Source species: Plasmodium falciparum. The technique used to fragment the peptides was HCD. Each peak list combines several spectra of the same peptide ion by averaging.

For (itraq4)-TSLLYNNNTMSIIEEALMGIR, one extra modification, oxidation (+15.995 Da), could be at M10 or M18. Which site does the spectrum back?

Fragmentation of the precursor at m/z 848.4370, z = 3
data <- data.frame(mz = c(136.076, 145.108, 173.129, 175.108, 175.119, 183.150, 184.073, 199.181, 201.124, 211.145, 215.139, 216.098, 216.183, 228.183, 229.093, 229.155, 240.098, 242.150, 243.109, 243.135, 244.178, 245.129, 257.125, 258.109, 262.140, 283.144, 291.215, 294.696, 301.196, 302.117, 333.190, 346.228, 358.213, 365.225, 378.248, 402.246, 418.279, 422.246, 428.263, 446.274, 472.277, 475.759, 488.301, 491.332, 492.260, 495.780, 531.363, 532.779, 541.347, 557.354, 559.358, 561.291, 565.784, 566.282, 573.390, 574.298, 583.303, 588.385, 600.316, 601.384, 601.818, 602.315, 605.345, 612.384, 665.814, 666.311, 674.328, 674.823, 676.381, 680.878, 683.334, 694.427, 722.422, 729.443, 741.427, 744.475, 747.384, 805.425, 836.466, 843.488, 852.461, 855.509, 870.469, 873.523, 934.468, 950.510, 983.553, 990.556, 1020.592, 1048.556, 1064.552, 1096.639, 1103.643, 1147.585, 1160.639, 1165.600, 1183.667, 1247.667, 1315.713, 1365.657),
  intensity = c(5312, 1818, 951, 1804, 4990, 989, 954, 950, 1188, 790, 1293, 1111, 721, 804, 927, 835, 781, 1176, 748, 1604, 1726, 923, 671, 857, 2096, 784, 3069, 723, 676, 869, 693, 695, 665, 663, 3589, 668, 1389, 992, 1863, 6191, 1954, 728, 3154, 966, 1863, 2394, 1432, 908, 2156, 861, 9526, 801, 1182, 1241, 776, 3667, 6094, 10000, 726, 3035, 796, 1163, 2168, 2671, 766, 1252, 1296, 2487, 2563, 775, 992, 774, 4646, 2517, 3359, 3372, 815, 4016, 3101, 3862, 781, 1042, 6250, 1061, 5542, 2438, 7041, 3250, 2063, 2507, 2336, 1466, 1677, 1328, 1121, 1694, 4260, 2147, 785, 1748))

The modification sits at M18, so the peptide is (itraq4)-TSLLYNNNTMSIIEEALM(ox)GIR. Localization to M18 is in line with y(6)+ at 676.381, y(7)+ at 805.425 and y(8)+ at 934.468; localization to M10 is not.

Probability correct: 99%
Fragment matches:
136.076 Imm-Y
145.108 cleaved tag
175.119 y(1)+
333.190 b(2)+
418.279 a(3)+
428.263 b(3)-H2O+
446.274 b(3)+
492.260 y(4)+
531.363 a(4)+
541.347 b(4)-H2O+
559.358 b(4)+
605.345 y(5)+
612.384 y(6)-CH4SO+
676.381 y(6)+
694.427 a(5)+
722.422 b(5)+
741.427 y(7)-CH4SO+
805.425 y(7)+
836.466 b(6)+
870.469 y(8)-CH4SO+
934.468 y(8)+
950.510 b(7)+
983.553 y(9)-CH4SO+
1064.552 b(8)+
1096.639 y(10)-CH4SO+
1147.585 b(9)-H2O+
1160.639 y(10)+
1165.600 b(9)+
1183.667 y(11)-CH4SO+
1247.667 y(11)+
1365.657 b(11)-H2O+